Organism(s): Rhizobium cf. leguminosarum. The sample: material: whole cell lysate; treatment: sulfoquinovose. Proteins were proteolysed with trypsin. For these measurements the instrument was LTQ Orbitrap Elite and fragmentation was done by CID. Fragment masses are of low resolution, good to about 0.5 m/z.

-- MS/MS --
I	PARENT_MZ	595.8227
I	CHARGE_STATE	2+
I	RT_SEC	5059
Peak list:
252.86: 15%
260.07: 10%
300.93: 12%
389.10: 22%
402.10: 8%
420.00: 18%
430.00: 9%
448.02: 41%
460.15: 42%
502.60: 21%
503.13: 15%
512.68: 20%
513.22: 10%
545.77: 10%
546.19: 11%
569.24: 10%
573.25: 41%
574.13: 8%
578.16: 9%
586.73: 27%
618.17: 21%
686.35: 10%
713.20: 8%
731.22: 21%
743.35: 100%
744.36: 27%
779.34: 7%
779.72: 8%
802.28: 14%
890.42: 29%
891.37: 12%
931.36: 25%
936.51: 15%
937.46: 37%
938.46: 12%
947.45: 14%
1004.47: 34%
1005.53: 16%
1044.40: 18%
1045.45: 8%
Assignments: y2 +IK (260.07), y3 +E (389.10), y4 +A (460.15), y5 +I (573.25), y6 +L (686.35), y7 +G (743.35), y8 +F (890.42), y9 +G (947.45), y10 +G (1004.47), y10^2 (502.60), b4 (300.93), b5 +F (448.02), b7 +GL (618.17), b8 +I (731.22), b9 +A (802.28), b10 +E (931.36), b11 +I (1044.40), b5-H2O (430.00), b8-H2O (713.20), a5 (420.00), p-H2O^2 (586.73), y5 13C (574.13), y7 13C (744.36), y8 13C (891.37), y10 13C (1005.53), b11 13C (1045.45)
Candidate sequences:
1. DAGGFGLIAEIK [99%]
Elemental formula: C54H87N13O17
Precursor error: -2.9 ppm
Backbone bonds with an ion: 10 of 11
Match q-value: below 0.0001